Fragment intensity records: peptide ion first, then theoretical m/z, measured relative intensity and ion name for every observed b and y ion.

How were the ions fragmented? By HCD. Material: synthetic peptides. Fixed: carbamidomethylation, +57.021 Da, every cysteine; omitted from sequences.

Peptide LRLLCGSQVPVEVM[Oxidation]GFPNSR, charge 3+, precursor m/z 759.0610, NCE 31
175.119, int 24.0 [y1]
357.210, int 8.3 [b6(2+)]
376.194, int 10.6 [y3]
400.726, int 8.3 [b7(2+)]
412.690, int 6.6 [y7(2+)]
462.224, int 6.8 [y8(2+)]
464.755, int 16.3 [b8(2+)]
473.247, int 71.1 [y4]
496.361, int 7.7 [b4]
514.289, int 21.1 [b9(2+)]
620.315, int 15.9 [y5]
624.806, int 63.6 [y11(2+)]
656.391, int 13.0 [b5]
676.871, int 8.8 [b12(2+)]
677.337, int 74.5 [y6]
713.413, int 10.6 [b6]
800.445, int 16.1 [b7]
824.372, int 45.4 [y7]
923.440, int 28.3 [y8]
928.503, int 77.9 [b8]
1027.572, int 100.0 [b9]
1052.483, int 36.8 [y9]
1223.693, int 15.7 [b11]
1248.604, int 65.4 [y11]
1352.735, int 16.8 [b12]

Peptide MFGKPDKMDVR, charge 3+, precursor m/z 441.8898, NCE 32
175.119, int 11.0 [y1]
260.631, int 0.3 [y4(2+)]
274.187, int 100.0 [y2]
279.116, int 2.6 [b2]
324.679, int 1.8 [y5(2+)]
336.138, int 0.7 [b3]
382.192, int 1.5 [y6(2+)]
389.214, int 8.6 [y3]
402.707, int 0.4 [b7(2+)]
430.718, int 29.7 [y7(2+)]
464.233, int 0.4 [b4]
468.228, int 0.4 [b8(2+)]
494.766, int 4.9 [y8(2+)]
520.255, int 10.8 [y4]
523.277, int 10.9 [y9(2+)]
575.275, int 1.3 [b10(2+)]
596.811, int 24.3 [y10(2+)]
648.350, int 19.1 [y5]
676.312, int 0.5 [b6]
763.377, int 8.4 [y6]
804.407, int 0.6 [b7]
860.429, int 66.9 [y7]
988.524, int 0.5 [y8]
1045.546, int 0.6 [y9]

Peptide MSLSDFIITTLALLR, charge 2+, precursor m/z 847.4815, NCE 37
175.119, int 35.0 [y1]
219.080, int 24.1 [b2]
288.203, int 6.3 [y2]
332.164, int 7.2 [b3]
472.324, int 9.7 [y4]
585.408, int 6.6 [y5]
686.456, int 20.2 [y6]
787.504, int 67.9 [y7]
900.588, int 100.0 [y8]
1013.672, int 55.9 [y9]
1160.740, int 37.1 [y10]
1275.767, int 33.5 [y11]
1362.799, int 48.7 [y12]

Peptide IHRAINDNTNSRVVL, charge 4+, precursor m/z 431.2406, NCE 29
132.102, int 100.0 [y1]
231.170, int 9.8 [y2]
251.150, int 18.7 [b2]
296.190, int 20.0 [b5(2+)]
353.211, int 30.3 [b6(2+)]
394.735, int 5.4 [y7(2+)]
410.725, int 73.1 [b7(2+)]
464.908, int 76.0 [b12(3+)]
467.746, int 47.5 [b8(2+)]
478.288, int 8.4 [b4]
486.340, int 10.1 [y4]
497.931, int 22.7 [b13(3+)]
509.270, int 12.7 [y9(2+)]
518.270, int 11.1 [b9(2+)]
573.372, int 64.6 [y5]
591.373, int 12.6 [b5]
687.415, int 38.7 [y6]
696.858, int 37.2 [b12(2+)]
705.415, int 6.7 [b6]
746.392, int 20.4 [b13(2+)]
820.442, int 17.3 [b7]
934.485, int 8.5 [b8]

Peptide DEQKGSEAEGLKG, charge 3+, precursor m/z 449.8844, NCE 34
204.134, int 100.0 [y2]
245.077, int 42.9 [b2]
317.218, int 8.5 [y3]
373.135, int 12.0 [b3]
374.240, int 68.6 [y4]
387.667, int 5.3 [b7(2+)]
488.259, int 11.0 [y10(2+)]
501.230, int 6.1 [b4]
503.282, int 49.0 [y5]
558.252, int 6.4 [b5]
574.320, int 37.5 [y6]
616.810, int 6.9 [y12(2+)]
645.284, int 11.1 [b6]
703.362, int 4.6 [y7]
774.326, int 15.0 [b7]
845.364, int 5.7 [b8]
847.416, int 25.0 [y9]

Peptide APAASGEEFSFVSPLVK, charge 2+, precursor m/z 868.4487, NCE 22
147.113, int 20.7 [y1]
169.097, int 22.1 [b2]
240.134, int 42.9 [b3]
246.181, int 10.5 [y2]
311.171, int 61.6 [b4]
359.265, int 2.1 [y3]
398.203, int 41.2 [b5]
455.225, int 13.5 [b6]
456.318, int 87.0 [y4]
543.350, int 100.0 [y5]
584.267, int 34.3 [b7]
642.419, int 26.9 [y6]
713.310, int 41.4 [b8]
748.885, int 12.1 [y14(2+)]
784.404, int 11.3 [y15(2+)]
789.487, int 32.2 [y7]
832.930, int 76.2 [y16(2+)]
860.378, int 37.3 [b9]
876.519, int 60.4 [y8]
947.411, int 16.7 [b10]
1023.587, int 44.5 [y9]
1094.479, int 14.3 [b11]
1152.630, int 41.5 [y10]
1193.547, int 42.9 [b12]
1280.579, int 37.8 [b13]
1338.694, int 52.7 [y12]
1425.726, int 60.4 [y13]
1490.716, int 10.4 [b15]
1496.763, int 23.0 [y14]
1567.800, int 18.4 [y15]
1589.785, int 12.9 [b16]

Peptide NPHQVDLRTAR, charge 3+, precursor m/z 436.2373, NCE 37
175.119, int 7.8 [y1]
212.103, int 0.5 [b2]
246.156, int 2.1 [y2]
252.156, int 1.6 [y4(2+)]
308.698, int 100.0 [y5(2+)]
347.204, int 9.1 [y3]
349.162, int 0.9 [b3]
366.212, int 2.6 [y6(2+)]
415.746, int 3.5 [y7(2+)]
479.775, int 16.1 [y8(2+)]
503.305, int 0.2 [y4]
531.278, int 0.5 [b9(2+)]
548.305, int 6.8 [y9(2+)]
596.831, int 0.5 [y10(2+)]
616.389, int 1.5 [y5]
731.416, int 0.6 [y6]
830.484, int 0.4 [y7]
958.543, int 0.2 [y8]